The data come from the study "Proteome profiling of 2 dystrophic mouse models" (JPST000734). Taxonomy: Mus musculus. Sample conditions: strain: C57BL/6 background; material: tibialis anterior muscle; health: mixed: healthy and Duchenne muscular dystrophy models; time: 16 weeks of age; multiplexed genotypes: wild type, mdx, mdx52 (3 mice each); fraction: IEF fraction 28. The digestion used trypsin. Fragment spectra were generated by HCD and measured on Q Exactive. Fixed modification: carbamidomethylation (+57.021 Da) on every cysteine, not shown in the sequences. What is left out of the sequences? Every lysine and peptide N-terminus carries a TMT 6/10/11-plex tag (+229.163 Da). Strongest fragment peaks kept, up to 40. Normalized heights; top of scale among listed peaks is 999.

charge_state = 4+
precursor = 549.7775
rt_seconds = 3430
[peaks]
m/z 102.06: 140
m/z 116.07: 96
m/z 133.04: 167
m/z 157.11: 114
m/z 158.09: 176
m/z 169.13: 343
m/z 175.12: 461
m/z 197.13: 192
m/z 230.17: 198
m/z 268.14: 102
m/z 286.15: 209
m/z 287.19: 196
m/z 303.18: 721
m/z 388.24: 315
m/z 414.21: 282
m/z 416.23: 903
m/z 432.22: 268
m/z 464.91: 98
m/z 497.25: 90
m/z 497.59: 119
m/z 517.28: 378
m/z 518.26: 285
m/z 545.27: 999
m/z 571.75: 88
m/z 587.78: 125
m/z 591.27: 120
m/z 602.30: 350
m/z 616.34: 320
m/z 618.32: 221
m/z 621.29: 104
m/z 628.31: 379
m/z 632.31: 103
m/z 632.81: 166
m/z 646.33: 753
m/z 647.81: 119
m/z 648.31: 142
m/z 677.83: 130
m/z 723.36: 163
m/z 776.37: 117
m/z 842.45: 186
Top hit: unidentified
Measured neutral mass: 2195.081 Da